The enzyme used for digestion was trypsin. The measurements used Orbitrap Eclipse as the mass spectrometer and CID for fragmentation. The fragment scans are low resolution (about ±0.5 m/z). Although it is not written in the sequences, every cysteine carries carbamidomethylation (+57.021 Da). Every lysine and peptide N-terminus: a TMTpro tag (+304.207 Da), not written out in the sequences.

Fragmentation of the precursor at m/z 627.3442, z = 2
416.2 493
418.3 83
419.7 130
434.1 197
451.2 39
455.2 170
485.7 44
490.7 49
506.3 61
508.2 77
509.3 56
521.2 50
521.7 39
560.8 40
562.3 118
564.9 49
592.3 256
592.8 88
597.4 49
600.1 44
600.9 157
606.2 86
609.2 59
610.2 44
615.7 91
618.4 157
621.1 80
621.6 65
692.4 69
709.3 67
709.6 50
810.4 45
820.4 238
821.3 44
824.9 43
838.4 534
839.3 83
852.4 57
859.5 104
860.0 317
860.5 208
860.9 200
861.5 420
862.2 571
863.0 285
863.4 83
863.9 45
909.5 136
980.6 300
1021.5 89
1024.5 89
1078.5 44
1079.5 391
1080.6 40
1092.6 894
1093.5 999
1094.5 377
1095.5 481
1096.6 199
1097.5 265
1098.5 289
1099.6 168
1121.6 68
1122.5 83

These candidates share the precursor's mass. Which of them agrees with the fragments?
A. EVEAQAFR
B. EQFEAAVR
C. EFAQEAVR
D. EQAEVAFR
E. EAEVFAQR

Choose B, EQFEAAVR. b and y ions matched to peaks: 6 for A, 10 for B, 5 for C, 7 for D and 4 for E.

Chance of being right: 0.99
Interpreted peaks: 416.2 y4, 434.1 b1, 562.3 b2, 618.4 parent-H2O^2, 709.3 b3, 810.4 a4, 820.4 y7, 838.4 b4, 839.3 b4 13C, 909.5 b5, 980.6 b6, 1079.5 b7, 1080.6 b7 13C